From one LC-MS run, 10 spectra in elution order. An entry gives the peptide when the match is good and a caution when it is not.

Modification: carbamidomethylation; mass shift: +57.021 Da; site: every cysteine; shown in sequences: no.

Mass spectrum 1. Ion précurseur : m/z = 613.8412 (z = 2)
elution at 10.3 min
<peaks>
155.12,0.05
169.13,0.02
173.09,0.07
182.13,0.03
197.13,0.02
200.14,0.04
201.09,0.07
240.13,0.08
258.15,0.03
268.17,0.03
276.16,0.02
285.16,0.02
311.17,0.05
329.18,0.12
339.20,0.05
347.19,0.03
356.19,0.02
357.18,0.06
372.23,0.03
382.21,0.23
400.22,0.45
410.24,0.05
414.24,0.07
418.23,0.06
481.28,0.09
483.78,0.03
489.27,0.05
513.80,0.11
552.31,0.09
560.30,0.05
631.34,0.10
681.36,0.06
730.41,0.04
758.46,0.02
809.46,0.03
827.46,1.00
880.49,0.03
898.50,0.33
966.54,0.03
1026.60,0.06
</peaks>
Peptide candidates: {"AEVKAPAAAAAEK": "tentative", "AVEKAPAAAAAEK": "speculative"}
The peaks leave doubt about the order of one residue pair.
Matched peaks, assuming the first: 173.09 = a2; 201.09 = b2; 240.13 = int APA; 258.15 = y2-H2O; 276.16 = y2; 285.16 = int AAAA; 311.17 = int APAA; 329.18 = y3-H2O; 347.19 = y3; 382.21 = int PAAAA; 400.22 = y9²⁺; 410.24 = b4-H2O; 418.23 = y4; 481.28 = b5-H2O; 489.27 = y5; 513.80 = y11²⁺; 560.30 = y6; 631.34 = y7; 809.46 = b9; 880.49 = b10; 1026.60 = y11

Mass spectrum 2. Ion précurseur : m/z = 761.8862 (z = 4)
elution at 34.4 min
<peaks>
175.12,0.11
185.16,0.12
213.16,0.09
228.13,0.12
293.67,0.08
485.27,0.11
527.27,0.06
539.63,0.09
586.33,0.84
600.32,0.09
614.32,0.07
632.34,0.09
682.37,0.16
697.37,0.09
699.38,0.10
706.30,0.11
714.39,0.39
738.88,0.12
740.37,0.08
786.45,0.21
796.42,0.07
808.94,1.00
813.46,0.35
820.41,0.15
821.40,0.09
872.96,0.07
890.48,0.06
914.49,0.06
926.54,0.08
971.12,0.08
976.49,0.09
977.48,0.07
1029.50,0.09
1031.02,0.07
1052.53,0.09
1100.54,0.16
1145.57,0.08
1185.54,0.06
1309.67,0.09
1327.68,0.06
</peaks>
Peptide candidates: {"KEQVFSTYSDNQPGVLIQVYEGERTR with an M+1 precursor": "good"}
Modified residues: none
Intensity explained: 33%
Matched peaks: 175.12 = y1; 485.27 = b4; 539.63 = y14³⁺; 600.32 = y5-H2O; 632.34 = b5; 682.37 = y11²⁺; 808.94 = y14²⁺; 820.41 = b7; 872.96 = y15²⁺; 1031.02 = y18²⁺; 1185.54 = b10

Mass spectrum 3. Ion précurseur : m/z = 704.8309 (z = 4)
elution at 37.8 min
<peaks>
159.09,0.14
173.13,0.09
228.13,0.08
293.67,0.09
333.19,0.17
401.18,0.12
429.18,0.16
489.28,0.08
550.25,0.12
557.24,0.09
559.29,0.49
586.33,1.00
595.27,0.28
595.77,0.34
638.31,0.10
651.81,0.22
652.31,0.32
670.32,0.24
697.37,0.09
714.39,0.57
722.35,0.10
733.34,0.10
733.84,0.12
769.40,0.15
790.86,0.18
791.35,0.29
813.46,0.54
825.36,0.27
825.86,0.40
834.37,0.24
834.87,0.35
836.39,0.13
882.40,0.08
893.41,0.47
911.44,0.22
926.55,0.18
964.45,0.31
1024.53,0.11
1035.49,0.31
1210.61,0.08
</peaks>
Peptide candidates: {"IGGANHSHATQDLYDSIAAGNYPEWK with an M+1 precursor": "good"}
Modified residues: none
Intensity explained: 57%
Matched peaks: 159.09 = Imm-W; 228.13 = b3; 333.19 = y2; 559.29 = y4; 595.27 = b12²⁺; 595.77 = b12²⁺ 13C; 651.81 = b13²⁺; 652.31 = b13²⁺ 13C; 722.35 = y5; 733.34 = b14²⁺; 733.84 = b14²⁺ 13C; 790.86 = b15²⁺; 791.35 = b15²⁺ 13C; 825.36 = b16-H2O²⁺; 825.86 = b16-NH3²⁺; 834.37 = b16²⁺; 834.87 = b16²⁺ 13C; 836.39 = y6; 882.40 = y24³⁺; 893.41 = y7; 964.45 = y8; 1035.49 = y9

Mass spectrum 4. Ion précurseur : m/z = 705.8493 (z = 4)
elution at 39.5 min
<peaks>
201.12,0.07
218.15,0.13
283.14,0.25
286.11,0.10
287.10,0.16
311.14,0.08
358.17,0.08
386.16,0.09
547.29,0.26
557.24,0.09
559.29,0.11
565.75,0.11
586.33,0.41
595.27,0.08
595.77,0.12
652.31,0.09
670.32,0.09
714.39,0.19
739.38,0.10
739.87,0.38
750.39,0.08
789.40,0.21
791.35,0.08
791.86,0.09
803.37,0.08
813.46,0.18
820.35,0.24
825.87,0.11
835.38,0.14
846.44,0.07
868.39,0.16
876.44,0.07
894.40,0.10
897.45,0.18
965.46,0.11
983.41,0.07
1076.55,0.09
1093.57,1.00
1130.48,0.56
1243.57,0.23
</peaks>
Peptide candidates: {"FYTREGNFDLVGN(+0.98)NVPVFFNRDAK": "tentative", "FYTREGNFDLVGNN(+0.98)VPVFFNRDAK": "tentative"}
The site of the modification is ambiguous.
Matched peaks, assuming the first: 201.12 = y2-NH3; 218.15 = y2; 283.14 = a2; 287.10 = int GN(+0.98)N; 311.14 = b2; 386.16 = int VGN(+0.98)N; 547.29 = y9²⁺; 557.24 = b9-NH3²⁺; 565.75 = b9²⁺; 739.87 = y13²⁺; 750.39 = y6; 789.40 = y14²⁺; 868.39 = b7; 897.45 = y7; 1076.55 = y9-NH3; 1093.57 = y9; 1130.48 = b9; 1243.57 = b10

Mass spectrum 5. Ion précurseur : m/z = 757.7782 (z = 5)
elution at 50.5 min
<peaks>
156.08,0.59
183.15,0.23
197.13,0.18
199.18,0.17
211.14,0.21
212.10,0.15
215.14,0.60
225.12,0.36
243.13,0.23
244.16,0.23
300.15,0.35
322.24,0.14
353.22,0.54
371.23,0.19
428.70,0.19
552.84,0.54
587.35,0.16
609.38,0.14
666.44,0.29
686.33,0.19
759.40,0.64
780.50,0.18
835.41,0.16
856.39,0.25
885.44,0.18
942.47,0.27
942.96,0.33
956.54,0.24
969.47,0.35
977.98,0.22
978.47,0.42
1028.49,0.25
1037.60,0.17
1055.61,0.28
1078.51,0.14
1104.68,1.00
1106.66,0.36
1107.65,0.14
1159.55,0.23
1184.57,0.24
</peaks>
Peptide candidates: {"ELGVPIVMHDYLTGGFTANTSLAHYCRDNGLLLH": "tentative"}
Matched peaks: 156.08 = y1; 215.14 = a2; 225.12 = b2-H2O; 243.13 = b2; 300.15 = b3; 885.44 = y15²⁺; 942.47 = y16²⁺; 969.47 = y17-NH3²⁺; 977.98 = y17²⁺; 1028.49 = y18²⁺; 1078.51 = b29³⁺

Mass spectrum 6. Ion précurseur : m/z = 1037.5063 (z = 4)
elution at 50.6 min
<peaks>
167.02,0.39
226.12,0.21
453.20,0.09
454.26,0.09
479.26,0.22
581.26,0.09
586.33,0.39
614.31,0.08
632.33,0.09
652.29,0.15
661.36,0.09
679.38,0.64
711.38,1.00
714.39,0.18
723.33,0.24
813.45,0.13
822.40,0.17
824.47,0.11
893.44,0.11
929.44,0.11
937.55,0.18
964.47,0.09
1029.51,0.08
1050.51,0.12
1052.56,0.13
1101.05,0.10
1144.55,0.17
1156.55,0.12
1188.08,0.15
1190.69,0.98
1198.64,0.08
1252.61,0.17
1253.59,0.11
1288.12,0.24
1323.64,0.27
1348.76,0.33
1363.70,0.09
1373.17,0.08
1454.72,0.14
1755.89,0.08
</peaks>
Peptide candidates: {"VTPQPGVPPEEAGAAVAAESSTGTWTTVWTDGLTSLDRYK with an M+1 precursor": "fair"}
Matched peaks: 453.20 = int PPEE; 479.26 = int PQPGV; 581.26 = int PPEEAG; 661.36 = b7-H2O; 679.38 = b7; 1050.51 = y18²⁺; 1052.56 = y9; 1101.05 = y19²⁺; 1144.55 = y20²⁺; 1156.55 = y33³⁺; 1188.08 = y21²⁺; 1252.61 = y22²⁺; 1288.12 = y23²⁺; 1323.64 = y24²⁺; 1373.17 = y25²⁺; 1454.72 = y12; 1755.89 = y15

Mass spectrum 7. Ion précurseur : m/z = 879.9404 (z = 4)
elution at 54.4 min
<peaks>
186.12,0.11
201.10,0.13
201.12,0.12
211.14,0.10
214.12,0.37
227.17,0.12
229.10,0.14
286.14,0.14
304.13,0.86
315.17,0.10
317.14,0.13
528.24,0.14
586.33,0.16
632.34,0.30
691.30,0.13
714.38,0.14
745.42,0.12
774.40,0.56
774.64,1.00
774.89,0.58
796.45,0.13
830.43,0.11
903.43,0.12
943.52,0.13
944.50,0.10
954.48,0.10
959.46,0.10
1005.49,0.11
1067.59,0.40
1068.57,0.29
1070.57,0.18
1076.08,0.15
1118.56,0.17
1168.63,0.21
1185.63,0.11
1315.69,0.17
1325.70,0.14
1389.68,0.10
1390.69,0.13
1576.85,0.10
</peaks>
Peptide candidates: {"VNVDEVASVIKEVTDGPSTWGDVLWKYPTHSS with an M+1 precursor": "tentative"}
Matched peaks: 186.12 = a2; 214.12 = b2; 528.24 = y5; 691.30 = y6; 959.46 = y17²⁺; 1005.49 = y8; 1118.56 = y9; 1389.68 = y12; 1390.69 = y12 13C

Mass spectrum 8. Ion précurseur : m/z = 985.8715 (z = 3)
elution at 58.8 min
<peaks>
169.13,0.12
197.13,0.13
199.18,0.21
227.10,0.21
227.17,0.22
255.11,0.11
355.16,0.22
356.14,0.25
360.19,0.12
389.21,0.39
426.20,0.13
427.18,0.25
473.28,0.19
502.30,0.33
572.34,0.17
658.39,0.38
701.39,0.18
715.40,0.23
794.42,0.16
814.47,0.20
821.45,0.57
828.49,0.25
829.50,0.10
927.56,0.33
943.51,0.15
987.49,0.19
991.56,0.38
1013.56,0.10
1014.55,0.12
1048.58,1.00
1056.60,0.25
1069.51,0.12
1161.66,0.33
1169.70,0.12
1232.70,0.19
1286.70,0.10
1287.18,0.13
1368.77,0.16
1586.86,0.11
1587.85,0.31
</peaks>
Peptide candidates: {"LLEPVYLVEIQAPEQ(+0.98)ALGGIYGVLNQK": "good"}
Modified residues: deamidation on Q15
Precursor error: -2.6 ppm
Intensity explained: 81%
Matched peaks: 169.13 = int PV-CO; 197.13 = int PV; 199.18 = a2; 227.10 = int EP; 227.17 = b2; 356.14 = int PEQ(+0.98); 360.19 = int PVY; 389.21 = y3; 426.20 = int QAPE; 427.18 = int APEQ(+0.98); 473.28 = int PVYL; 502.30 = y4; 572.34 = int PVYLV; 658.39 = y6; 701.39 = int PVYLVE; 715.40 = b6; 794.42 = y15²⁺; 821.45 = y7; 828.49 = b7; 927.56 = b8; 991.56 = y9; 1048.58 = y10; 1056.60 = b9; 1161.66 = y11; 1232.70 = y12; 1368.77 = b12; 1587.85 = y15

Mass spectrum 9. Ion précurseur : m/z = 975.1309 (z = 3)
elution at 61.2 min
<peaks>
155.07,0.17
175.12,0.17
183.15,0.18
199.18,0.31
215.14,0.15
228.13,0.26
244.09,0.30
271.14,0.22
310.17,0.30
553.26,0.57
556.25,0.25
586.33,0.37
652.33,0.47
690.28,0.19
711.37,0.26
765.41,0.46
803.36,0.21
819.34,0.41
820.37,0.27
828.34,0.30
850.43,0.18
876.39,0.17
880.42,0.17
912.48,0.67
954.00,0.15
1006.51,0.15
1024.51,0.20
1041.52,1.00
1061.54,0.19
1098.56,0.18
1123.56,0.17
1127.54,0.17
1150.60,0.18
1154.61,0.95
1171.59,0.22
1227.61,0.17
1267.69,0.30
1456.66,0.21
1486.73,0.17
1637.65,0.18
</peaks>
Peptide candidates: {"ATNGDTFLGGEDFDNTLLEFLVNEYK with an M+1 precursor": "good"}
Modified residues: none
Intensity explained: 52%
Matched peaks: 215.14 = int TL; 228.13 = int LGG; 244.09 = int NE; 310.17 = y2; 553.26 = y4; 652.33 = y5; 765.41 = y6; 803.36 = b8-NH3; 820.37 = b8; 912.48 = y7; 1041.52 = y8; 1154.61 = y9; 1267.69 = y10; 1637.65 = b16-H2O

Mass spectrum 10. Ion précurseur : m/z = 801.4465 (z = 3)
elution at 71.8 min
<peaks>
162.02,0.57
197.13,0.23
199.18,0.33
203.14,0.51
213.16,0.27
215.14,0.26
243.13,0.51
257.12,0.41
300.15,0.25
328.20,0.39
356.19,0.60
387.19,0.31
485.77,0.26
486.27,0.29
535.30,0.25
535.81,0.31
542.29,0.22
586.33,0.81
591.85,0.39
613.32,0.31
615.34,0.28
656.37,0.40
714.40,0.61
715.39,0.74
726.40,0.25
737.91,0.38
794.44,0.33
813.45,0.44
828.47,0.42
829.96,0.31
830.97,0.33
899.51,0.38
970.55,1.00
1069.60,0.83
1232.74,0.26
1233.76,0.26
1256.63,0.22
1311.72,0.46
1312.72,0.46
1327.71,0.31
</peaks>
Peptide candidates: {"VGAGAPVYLAAVLEYLAAEVLELA": "good"}
Modified residues: none
Precursor error: +1.3 ppm
Intensity explained: 37%
Matched peaks: 203.14 = y2; 257.12 = int GAGA; 300.15 = int AEV; 328.20 = a5; 356.19 = b5; 726.40 = y7-H2O; 828.47 = b9; 899.51 = b10; 970.55 = b11; 1069.60 = b12; 1311.72 = b14; 1312.72 = b14 13C

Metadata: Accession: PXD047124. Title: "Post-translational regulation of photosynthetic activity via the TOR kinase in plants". The sample was obtained from Nicotiana benthamiana. Sample details: material: leaf; treatment: vehicle (DMSO). The proteins were cleaved with trypsin. The fragmentation method was HCD, and the measurements were made on Q Exactive.